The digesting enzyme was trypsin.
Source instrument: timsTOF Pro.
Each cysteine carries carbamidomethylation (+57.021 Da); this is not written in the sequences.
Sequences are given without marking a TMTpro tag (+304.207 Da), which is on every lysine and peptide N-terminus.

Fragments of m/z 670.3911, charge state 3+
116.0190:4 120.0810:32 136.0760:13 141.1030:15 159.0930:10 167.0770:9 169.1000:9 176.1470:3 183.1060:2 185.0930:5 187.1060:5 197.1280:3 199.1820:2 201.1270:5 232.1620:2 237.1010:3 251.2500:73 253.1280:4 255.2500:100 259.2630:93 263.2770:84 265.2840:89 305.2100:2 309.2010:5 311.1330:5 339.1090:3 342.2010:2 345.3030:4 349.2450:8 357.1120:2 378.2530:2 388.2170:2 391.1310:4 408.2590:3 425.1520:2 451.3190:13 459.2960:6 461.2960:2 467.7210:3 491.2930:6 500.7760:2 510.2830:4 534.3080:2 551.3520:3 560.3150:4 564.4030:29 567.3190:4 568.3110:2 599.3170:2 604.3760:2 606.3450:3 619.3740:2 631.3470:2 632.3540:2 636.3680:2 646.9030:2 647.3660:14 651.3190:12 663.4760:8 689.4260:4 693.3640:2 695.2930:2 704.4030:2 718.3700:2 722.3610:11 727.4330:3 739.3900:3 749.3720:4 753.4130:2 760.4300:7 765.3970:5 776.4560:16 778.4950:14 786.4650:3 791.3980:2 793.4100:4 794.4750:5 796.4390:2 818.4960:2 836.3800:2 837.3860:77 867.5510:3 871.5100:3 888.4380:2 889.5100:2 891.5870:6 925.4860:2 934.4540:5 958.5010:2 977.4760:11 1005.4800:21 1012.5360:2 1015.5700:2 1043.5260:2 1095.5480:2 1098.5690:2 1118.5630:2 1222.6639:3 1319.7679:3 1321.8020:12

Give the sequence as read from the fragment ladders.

For the precursor at m/z 670.3911 in charge state 3+, the neutral mass is 2008.151 Da.

y series, C-terminal end first, starting from the mass of water plus a proton (19.018):
y1 451.3190: +432.3012 = K(+304.21)
y2 564.4030: +113.0840 = L/I
y3 663.4760: +99.0730 = V
y4 778.4950: +115.0190 = D
y5 891.5870: +113.0920 = L/I
The last y ion falls 1117.57 short of MH+, which corresponds to a gap, left open

b-ion ladder, read starting at the N-terminus, from a single proton (1.007):
b1 491.2930: +490.2857 = W with the terminal +304.21
b2 651.3190: +160.0260 = C(+57.02)
b3 722.3610: +71.0420 = A
b4 837.3860: +115.0250 = D
b5 934.4540: +97.0680 = P
b6 1005.4800: +71.0260 = A
b7 1118.5630: +113.0830 = L/I

With a calculated mass of 2008.131 Da, WCADPALLDVLK is the matched peptide. The mass differences alone cannot distinguish L from I.

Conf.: 90%
Labelled peaks: Imm-W 159.0930, int(LLD) 342.2010, y1 451.3190, b1 491.2930, y2 564.4030, b2 651.3190, y3 663.4760, b3 722.3610, y4 778.4950, b4 837.3860, y5 891.5870, b5 934.4540, a6 977.4760, b6 1005.4800, b7 1118.5630